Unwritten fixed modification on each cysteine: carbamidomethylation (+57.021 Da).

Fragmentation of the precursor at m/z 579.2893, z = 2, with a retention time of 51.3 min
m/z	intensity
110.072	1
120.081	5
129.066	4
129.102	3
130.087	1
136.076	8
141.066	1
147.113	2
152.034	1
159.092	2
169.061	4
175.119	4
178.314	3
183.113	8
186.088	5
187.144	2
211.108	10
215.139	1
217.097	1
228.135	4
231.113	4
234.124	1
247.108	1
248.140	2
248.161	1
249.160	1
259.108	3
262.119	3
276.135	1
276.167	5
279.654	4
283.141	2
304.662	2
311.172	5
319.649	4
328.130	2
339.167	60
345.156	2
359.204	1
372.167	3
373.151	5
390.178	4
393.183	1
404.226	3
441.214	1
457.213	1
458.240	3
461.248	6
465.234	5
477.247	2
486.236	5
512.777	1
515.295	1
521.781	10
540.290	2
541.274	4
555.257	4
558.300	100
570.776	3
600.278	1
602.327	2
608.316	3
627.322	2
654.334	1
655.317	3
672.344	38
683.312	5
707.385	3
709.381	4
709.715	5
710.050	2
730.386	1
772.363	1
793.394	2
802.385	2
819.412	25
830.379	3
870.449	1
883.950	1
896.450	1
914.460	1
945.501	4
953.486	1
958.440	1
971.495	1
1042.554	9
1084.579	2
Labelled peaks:
y1+ 175.119
y2+ 276.167
y3+ 404.226
y4+ 461.248
y5+ 558.300
y5++ 279.654
y6+ 672.344
y7+ 819.412
b2+ 211.108
b3+ 339.167
b4+ 486.236
b5+ 600.278
y5-H2O+ 540.290
y5-NH3+ 541.274
y6-H2O+ 654.334
y6-NH3+ 655.317
y7-NH3+ 802.385
y8-H2O++ 465.234
a2+ 183.113
a3+ 311.172
a4+ 458.240
prec-NH3++ 570.776
internal VQ 228.135
internal FN-CO 234.124
internal QF-CO 248.140
internal FN 262.119
internal QF 276.135
internal QFN 390.178
imm. F 120.081
Hits:
#1 [Gln->pyro-Glu]-QVQFNPGQTR, near certain
Modifications: cyclisation to pyroglutamate on the N-terminus
Chemical formula: C50H76N16O16
Precursor mass error: +1.3 ppm
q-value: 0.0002
Protein: FRAS1-related extracellular matrix protein 2 (FREM2, Q5SZK8)
Organism: Homo sapiens
Observed mass: 1156.564 Da
Stretches of unproven order: Q1-V2
Another precursor seems to contribute: GQPREPQVYTLPPSRDELTK [z=4] - y1+ 147.113, b2+ 186.088, y2+ 248.161, b3+ 283.141, b7+ 793.394, y8+ 945.501, y9+ 1042.554

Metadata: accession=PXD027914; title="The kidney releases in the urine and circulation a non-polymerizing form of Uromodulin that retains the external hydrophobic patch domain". Organism(s): Homo sapiens. The sample: method: Orbitrap Fusion Lumos, trypsin digest, EThcD. The protease used was trypsin. The experiment used HCD for fragmentation.